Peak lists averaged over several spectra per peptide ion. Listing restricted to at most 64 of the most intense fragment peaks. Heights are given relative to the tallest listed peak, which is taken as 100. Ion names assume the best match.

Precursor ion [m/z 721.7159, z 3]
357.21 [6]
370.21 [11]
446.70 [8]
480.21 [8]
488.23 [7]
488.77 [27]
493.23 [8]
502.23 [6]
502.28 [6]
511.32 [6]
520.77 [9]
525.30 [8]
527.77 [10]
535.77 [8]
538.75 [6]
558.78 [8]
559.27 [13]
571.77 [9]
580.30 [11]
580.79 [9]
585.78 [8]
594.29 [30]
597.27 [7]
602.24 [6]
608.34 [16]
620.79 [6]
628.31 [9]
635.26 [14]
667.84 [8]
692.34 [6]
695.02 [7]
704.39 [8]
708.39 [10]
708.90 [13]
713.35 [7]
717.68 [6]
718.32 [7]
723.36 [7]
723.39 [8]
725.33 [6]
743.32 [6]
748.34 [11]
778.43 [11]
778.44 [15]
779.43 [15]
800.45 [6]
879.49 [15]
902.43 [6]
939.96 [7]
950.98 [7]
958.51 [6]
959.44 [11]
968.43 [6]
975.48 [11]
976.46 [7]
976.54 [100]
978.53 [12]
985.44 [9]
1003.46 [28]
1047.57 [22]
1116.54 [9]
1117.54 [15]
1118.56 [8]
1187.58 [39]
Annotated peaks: 976.54: y10; 1187.58: b11; 594.29: b11^2; 1003.46: b9; 488.77: y10^2; 1047.57: y11; 608.34: y6; 879.49: y9; 778.44: y8; 779.43: y8 13C; 708.90: y15^2 13C; 975.48: a9; 748.34: b6; 708.39: y15^2; 985.44: b9-18; 1116.54: b10; 704.39: y7-17; 558.78: b10^2; 493.23: b9-18^2; 585.78: b11-17^2; 713.35: b14-17^2; 902.43: b8; 357.21: b3; 502.23: b9^2
Peptide call: IKDFDEPGTLAPTGLFVGGTK
Chance of being right: 0.99
Other possibilities: none
Elemental formula: C99H155N23O31
Matched intensity: 57%
Order taken from the database: I1-D3, F4-E6, P7-G8, G14-L15, F16-K21

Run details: Biological source: Zea mays. Note that fragmentation was by CID.